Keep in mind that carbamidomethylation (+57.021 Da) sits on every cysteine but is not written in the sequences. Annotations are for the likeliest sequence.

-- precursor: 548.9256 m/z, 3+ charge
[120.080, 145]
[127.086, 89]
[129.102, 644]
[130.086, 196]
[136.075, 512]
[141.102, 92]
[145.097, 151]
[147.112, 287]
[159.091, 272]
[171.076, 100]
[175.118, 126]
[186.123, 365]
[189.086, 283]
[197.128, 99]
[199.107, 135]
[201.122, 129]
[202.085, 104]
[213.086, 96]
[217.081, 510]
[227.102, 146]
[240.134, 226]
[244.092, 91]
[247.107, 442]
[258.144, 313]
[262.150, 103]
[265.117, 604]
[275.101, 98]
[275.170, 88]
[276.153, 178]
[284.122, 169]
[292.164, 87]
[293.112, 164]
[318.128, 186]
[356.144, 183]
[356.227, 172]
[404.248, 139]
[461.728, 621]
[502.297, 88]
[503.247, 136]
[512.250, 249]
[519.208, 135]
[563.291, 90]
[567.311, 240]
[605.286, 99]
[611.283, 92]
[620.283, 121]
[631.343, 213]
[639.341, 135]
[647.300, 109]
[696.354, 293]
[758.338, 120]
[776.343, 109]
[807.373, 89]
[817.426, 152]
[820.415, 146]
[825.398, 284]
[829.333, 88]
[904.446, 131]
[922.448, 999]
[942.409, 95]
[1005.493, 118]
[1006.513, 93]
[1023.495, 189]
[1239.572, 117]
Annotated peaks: 129.10 -> y1-H2O; 130.09 -> y1-NH3; 136.08 -> Y immonium; 147.11 -> y1; 189.09 -> int SE-CO; 199.11 -> int TP; 201.12 -> int IS; 217.08 -> int SE; 227.10 -> int PE; 258.14 -> y2-H2O; 265.12 -> a2; 275.10 -> b2-H2O; 276.15 -> y2; 292.16 -> int YK; 293.11 -> b2; 318.13 -> int SET; 356.14 -> int PEE; 404.25 -> y3; 461.73 -> y7^2+; 503.25 -> y8-H2O^2+; 512.25 -> y8^2+; 519.21 -> int PEEY; 567.31 -> y4; 611.28 -> y10-H2O^2+; 620.28 -> y10^2+; 647.30 -> int PEEYK; 696.35 -> y5; 776.34 -> int PEEYKE; 825.40 -> y6; 904.45 -> y7-H2O; 922.45 -> y7; 1005.49 -> y8-H2O; 1023.50 -> y8; 1239.57 -> y10
Likeliest peptide: EYISETPEEYKEK - 99%
Precursor mass error: -1.0 ppm; Intensity explained: 67%; Bond coverage: 10 of 12; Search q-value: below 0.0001; Order not shown by the fragments: E1-Y2, S4-E5

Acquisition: The sample was prepared from Mytilus edulis. Conditions of this sample: material: digestive gland mitochondria; extract: phosphoprotein enrichment; treatment: hypoxia-reoxygenation (10 min anoxia, 15 min reoxygenation). Digest: trypsin. MS instrument: Q Exactive.